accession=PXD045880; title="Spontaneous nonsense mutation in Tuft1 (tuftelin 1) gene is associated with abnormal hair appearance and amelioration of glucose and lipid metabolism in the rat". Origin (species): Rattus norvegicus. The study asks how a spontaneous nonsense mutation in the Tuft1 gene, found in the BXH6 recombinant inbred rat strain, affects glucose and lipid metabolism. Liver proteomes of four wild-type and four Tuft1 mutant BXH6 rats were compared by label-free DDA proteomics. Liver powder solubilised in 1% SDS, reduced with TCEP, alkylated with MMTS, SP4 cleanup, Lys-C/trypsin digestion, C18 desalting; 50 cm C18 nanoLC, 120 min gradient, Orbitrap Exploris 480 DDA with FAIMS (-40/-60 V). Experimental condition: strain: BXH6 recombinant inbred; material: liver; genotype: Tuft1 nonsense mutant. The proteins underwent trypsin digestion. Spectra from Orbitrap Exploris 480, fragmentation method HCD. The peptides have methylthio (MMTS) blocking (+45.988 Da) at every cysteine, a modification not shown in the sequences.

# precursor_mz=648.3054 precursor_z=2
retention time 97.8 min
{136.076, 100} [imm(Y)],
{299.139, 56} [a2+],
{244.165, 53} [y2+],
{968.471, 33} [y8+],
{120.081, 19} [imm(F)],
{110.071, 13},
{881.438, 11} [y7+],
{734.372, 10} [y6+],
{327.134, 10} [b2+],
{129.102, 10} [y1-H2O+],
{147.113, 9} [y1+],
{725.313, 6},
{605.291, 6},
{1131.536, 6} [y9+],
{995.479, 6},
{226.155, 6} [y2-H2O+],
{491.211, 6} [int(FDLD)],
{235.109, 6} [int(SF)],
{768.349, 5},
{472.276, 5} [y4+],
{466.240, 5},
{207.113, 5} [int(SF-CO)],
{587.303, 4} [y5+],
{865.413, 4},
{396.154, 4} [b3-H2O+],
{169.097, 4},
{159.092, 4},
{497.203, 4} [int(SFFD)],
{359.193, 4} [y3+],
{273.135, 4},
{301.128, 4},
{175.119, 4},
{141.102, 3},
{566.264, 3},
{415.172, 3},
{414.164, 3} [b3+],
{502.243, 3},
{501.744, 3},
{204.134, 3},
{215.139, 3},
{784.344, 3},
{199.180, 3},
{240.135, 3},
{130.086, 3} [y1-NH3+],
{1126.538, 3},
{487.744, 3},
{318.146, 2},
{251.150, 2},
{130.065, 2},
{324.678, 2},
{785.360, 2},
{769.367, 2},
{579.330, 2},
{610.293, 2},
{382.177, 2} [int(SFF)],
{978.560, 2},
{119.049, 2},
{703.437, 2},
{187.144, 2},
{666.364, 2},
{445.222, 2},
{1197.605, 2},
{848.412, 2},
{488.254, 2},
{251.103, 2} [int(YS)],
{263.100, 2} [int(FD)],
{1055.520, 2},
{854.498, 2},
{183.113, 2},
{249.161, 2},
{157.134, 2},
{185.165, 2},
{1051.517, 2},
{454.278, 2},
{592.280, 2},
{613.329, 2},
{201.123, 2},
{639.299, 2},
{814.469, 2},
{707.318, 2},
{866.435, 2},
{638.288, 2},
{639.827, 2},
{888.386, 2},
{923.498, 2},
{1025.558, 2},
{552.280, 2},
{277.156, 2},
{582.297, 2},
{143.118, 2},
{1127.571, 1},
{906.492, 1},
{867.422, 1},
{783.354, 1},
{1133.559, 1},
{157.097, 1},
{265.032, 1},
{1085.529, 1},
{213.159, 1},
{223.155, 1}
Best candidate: YYSFFDLDPK isolated at M+1, strong, 90%
Theoretical neutral mass: 1293.5918 Da | Share of listed intensity explained: 67% | Neutral mass: 1294.596 Da (M+1 peak) | Order not fixed by the main ion series: none
Probable second peptide in the scan: NWNLYPACLR [z=2] - y1+ 175.119, b2+ 301.128, b3+ 415.172, y5+ 605.291, y6+ 768.349, y8+ 995.479